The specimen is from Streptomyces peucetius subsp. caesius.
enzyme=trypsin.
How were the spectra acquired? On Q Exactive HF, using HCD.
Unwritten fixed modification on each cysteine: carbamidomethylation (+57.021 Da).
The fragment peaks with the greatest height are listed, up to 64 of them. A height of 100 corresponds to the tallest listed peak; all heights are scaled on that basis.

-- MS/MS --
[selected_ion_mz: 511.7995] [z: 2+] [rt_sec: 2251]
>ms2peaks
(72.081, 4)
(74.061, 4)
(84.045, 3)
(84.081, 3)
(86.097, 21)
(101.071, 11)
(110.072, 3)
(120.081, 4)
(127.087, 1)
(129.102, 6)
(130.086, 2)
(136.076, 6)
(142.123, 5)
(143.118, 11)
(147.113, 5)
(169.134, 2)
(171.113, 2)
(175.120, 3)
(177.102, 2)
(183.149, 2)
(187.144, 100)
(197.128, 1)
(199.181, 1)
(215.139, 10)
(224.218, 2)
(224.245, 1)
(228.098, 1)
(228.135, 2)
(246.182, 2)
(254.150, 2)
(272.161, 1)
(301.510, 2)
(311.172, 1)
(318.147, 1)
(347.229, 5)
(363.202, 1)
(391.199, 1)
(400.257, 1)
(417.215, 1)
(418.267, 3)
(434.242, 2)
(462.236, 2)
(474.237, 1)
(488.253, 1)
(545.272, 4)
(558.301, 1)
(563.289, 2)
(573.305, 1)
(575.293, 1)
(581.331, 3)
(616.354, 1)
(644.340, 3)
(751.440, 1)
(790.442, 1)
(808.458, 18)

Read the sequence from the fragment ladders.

Precursor m/z 511.7995 at 2+ works out to 1021.584 Da neutral mass.

Beginning at water plus a proton (19.018), read the y ions from the C-terminus:
y1 147.113: +128.095 = K
y2 246.182: +99.069 = V
y3 347.229: +101.047 = T
y4 418.267: +71.038 = A
y5 581.331: +163.064 = Y
y7 751.440: +170.109 = a gap (could be A + V, or G + L/I, in either order)
y8 808.458: +57.018 = G
How far from the last y ion to MH+? 214.13 = a gap (could be L/I + T, in either order)

b series, read from the N-terminus, beginning at a proton (1.007):
b2 215.139: +214.132 = a gap (could be L/I + T, in either order)
b3 272.161: +57.022 = G

So far the sequence reads [214.132 Da]G[170.109 Da]YATVK, with masses in place of the unread parts.

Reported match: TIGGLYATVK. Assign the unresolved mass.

214.132 = TI (calculated 214.132)
170.109 = GL (calculated 170.106)
The peptide's calculated mass is 1021.581 Da.

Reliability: 0.99
Fragment matches: 147.113 [y(1)], 246.182 [y(2)], 347.229 [y(3)], 418.267 [y(4)], 581.331 [y(5)], 751.440 [y(7)], 808.458 [y(8)], 215.139 [b(2)], 272.161 [b(3)], 129.102 [y(1)-H2O], 130.086 [y(1)-NH3], 400.257 [y(4)-H2O], 790.442 [y(8)-H2O], 197.128 [b(2)-H2O], 254.150 [b(3)-H2O], 311.172 [b(4)-H2O], 74.061 [a(1)], 187.144 [a(2)], 143.118 [internal-IG-CO], 171.113 [internal-IG], 228.135 [internal-IGG], 391.199 [internal-GGLY], 72.081 [immonium V], 84.081 [immonium K-NH3], 86.097 [immonium L/I], 136.076 [immonium Y]